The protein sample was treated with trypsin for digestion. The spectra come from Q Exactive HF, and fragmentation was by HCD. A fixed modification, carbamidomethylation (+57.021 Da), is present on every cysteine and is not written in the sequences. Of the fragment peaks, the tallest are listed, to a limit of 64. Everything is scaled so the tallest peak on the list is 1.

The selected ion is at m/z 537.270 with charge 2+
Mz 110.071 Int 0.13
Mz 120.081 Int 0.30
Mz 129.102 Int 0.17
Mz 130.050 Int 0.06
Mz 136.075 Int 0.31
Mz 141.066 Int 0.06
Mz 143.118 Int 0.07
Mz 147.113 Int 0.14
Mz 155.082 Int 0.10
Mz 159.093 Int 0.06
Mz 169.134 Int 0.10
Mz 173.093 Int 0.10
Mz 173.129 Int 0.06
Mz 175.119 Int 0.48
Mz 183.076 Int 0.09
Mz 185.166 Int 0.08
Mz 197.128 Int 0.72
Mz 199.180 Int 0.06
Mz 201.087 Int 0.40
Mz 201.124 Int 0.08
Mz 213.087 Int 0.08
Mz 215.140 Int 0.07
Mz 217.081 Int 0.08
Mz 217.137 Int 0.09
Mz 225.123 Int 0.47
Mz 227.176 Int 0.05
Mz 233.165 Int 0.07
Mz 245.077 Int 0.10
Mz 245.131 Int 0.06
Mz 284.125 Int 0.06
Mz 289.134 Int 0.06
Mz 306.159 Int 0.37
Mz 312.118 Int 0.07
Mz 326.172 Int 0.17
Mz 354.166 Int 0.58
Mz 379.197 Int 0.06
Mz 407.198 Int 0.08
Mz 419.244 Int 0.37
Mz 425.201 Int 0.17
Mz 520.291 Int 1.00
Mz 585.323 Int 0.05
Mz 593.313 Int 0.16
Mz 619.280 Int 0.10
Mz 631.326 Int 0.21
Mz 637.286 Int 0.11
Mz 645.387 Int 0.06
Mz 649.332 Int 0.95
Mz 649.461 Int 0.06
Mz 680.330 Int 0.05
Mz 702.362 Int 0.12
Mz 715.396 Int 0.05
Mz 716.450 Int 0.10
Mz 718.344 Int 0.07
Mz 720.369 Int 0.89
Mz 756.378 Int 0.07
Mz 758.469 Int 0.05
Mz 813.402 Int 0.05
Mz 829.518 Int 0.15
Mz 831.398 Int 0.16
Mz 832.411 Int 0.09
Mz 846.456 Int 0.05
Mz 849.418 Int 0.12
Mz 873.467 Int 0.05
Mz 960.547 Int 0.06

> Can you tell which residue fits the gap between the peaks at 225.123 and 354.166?
A residue mass of 129.043, that of glutamate (E), matches the observed gap of 129.043.

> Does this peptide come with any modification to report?
Yes, this peptide has cyclisation to pyroglutamate on the N-terminus.

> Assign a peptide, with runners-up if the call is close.
(-17.03)-QLEAETLMR
Conf.: very strong, 99%

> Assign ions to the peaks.
y4 520.291 | y5 649.332 | y6 720.369 | a2 197.128 | b3 354.166 | y1 175.119 | b2 225.123 | int(EA) 201.087 | y3 419.244 | y2 306.159 | y5-18 631.326 | a3 326.172 | b4 425.201 | y7-18 831.398 | y6-18 702.362 | y7 849.418 | b6-18 637.286 | int(EA-28) 173.093 | int(EA-18) 183.076 | int(LM-28) 217.137 | int(TL) 215.140 | y2-17 289.134 | int(LM) 245.131

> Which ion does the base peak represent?
Assignment for m/z 520.291: y4, i.e. the last 4 residues (TLMR), charge 1+.

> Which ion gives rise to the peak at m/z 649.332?
m/z 649.332 is y5: the last 5 residues (ETLMR), charge 1+.